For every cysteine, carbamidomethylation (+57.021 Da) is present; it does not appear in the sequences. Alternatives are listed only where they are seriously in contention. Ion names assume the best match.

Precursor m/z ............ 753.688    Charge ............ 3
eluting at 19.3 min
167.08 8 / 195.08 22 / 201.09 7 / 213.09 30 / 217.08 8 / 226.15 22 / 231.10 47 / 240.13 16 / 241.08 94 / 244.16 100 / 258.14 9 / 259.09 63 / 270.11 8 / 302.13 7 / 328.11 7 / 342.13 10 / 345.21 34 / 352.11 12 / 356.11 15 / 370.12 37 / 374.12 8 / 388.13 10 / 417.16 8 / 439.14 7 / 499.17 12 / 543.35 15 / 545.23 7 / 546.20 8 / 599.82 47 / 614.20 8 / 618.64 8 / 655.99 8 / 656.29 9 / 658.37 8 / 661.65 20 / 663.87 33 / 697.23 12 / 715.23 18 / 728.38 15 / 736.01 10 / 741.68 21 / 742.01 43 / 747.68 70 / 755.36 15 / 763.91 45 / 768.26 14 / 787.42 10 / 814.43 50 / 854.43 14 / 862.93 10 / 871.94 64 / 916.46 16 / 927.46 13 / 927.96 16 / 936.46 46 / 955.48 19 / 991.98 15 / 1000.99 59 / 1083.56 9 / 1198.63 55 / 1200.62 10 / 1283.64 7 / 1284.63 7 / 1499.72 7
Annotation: y_2 +PK 244.16 | y_3 +T 345.21 | y_5 +VV 543.35 | y_6 +D 658.37 | y_7 +E 787.42 | y_8 +E 916.46 | y_11 +PGK 1198.63 | y_11(2+) 599.82 | y_12(2+) +K 663.87 | y_13(2+) +E 728.38 | y_14(2+) +A 763.91 | y_15(2+) +T 814.43 | y_16(2+) +D 871.94 | y_17(2+) +E 936.46 | y_18(2+) +E 1000.99 | b_2 +EE 259.09 | b_3 +E 388.13 | y_2-18 226.15 | y_10-18 1083.56 | y_16-18(2+) 862.93 | y_17-18(2+) 927.46 | y_18-18(2+) 991.98 | b_2-18 241.08 | b_3-18 370.12 | b_4-18 499.17 | b_5-18 614.20 | a_2 231.10 | p-18(3+) 747.68 | int(AE) 201.09 | int(DT) 217.08 | int(EK-18) 240.13 | int(EK) 258.14 | int(TAE) 302.13 | int(EED-18) 356.11 | int(EED) 374.12 | int(EDTA) 417.16 | y_17-18(2+)+i 927.96
Match: EEEEDTAEKPGKEEDVVTPK
Certainty: very high, 99%
Protein match: Mediator of DNA damage checkpoint protein 1 (MDC1, Q14676); Protein positions: 1841-1860; Species: Homo sapiens; Observed mass: 2258.042 Da; Order not fixed by the main ion series: P10-K12, P19-K20

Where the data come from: Taxonomy: Homo sapiens. Sample conditions: strain: K562; treatment: none (nuclear proteome); extract: nuclear extract, FASP digest; method: label-free, SAX fractionation; fraction: SAX pH 3. Proteolysis: trypsin. Peptide fragmentation: HCD.